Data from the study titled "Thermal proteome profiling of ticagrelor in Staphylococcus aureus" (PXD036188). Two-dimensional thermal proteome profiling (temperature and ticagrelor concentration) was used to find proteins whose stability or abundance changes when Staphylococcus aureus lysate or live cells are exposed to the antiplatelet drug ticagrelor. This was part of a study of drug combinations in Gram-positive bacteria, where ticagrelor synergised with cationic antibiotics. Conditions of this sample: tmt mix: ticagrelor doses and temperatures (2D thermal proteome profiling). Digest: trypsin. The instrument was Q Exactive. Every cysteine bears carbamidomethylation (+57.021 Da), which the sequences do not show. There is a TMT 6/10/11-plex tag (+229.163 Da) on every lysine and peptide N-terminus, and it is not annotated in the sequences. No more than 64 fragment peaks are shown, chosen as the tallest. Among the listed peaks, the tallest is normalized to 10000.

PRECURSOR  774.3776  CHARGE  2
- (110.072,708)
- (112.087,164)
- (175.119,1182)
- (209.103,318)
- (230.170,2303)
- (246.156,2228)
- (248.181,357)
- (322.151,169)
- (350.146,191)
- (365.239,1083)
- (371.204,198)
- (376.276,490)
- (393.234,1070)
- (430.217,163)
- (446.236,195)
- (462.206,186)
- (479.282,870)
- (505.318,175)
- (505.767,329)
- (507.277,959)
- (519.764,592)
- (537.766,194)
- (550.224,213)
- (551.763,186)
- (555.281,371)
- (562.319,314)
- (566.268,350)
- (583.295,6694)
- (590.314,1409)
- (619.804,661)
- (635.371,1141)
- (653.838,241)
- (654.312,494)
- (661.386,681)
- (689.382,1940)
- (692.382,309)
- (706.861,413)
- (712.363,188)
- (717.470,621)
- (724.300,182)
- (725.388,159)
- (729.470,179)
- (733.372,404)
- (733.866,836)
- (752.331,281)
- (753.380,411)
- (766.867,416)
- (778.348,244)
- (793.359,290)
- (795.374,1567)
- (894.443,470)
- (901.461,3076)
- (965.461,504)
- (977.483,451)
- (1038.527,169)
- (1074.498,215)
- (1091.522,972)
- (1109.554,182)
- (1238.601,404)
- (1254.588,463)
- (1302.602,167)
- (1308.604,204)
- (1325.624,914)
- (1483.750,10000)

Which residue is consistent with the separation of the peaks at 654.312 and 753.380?
The spacing of 99.068 matches valine (V), whose residue mass is 99.068.

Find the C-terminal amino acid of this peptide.
Arginine [R].

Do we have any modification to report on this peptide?
Yes. Modification entry: oxidation on M3.

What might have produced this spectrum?
YNM[Oxidation]VPDHAEAR 99%

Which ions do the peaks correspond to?
y5: 583.295
b6-CH4SO: 901.461
whole tag: 230.170
y2: 246.156
b4-CH4SO: 689.382
y7: 795.374
b3-CH4SO: 590.314
y1: 175.119
a1: 365.239
b1: 393.234
y10-CH4SO: 1091.522
b2: 507.277
a2: 479.282
imm. H: 110.072
b6: 965.461
b3: 654.312
y8: 894.443
y9-CH4SO: 977.483
b4: 753.380
b9-CH4SO: 1238.601
y5-NH3: 566.268
y7-NH3: 778.348
internal PDHAE: 550.224
y4: 446.236
internal PDH: 350.146
b7++: 551.763
b8-CH4SO: 1109.554
b7-CH4SO: 1038.527
b9: 1302.602
imm. R-NH3: 112.087
a4: 725.388